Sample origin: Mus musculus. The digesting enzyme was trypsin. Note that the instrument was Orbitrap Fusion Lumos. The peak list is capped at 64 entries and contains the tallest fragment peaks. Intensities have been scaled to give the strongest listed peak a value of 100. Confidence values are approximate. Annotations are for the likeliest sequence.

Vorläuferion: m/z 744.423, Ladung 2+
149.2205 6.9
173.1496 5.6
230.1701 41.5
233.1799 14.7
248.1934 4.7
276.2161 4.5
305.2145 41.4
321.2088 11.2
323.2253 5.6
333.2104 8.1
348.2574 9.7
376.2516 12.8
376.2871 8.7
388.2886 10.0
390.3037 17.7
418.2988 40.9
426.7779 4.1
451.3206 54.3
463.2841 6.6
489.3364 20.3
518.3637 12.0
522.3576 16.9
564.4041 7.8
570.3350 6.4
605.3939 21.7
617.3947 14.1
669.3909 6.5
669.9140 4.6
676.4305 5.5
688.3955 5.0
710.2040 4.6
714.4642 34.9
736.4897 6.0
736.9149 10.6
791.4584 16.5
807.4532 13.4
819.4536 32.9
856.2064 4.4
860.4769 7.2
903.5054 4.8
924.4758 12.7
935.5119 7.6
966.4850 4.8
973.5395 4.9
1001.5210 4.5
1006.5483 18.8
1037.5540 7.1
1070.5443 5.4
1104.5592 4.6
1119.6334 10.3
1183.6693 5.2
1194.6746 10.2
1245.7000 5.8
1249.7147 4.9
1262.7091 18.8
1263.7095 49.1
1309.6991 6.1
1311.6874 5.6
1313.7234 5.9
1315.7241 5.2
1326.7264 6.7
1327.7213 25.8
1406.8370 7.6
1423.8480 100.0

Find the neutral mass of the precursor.
The calculation (m/z − 1.00728) × 2 returns 1486.831 Da.

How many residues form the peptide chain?
The peptide is 8 residues long.

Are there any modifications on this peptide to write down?
Yes, list a TMTpro tag on the N-terminus, oxidation on M6 and a TMTpro tag on K8.

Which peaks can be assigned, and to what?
[(305.2145, "intact tag"), (390.3037, "a1"), (418.2988, "b1"), (451.3206, "y1"), (489.3364, "b2"), (522.3576, "y2"), (605.3939, "y3-CH4SO"), (617.3947, "b3"), (669.3909, "y3"), (791.4584, "a5"), (807.4532, "y5-CH4SO"), (819.4536, "b5"), (935.5119, "y6-CH4SO"), (966.4850, "b6"), (1006.5483, "y7-CH4SO"), (1070.5443, "y7")]

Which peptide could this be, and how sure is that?
(+304.21)-LAQSDM(+15.99)AK(+304.21) (prob. 99%)

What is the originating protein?
Nuclear pore complex protein Nup98-Nup96 (Nup98, Q6PFD9), residues 1741 to 1748.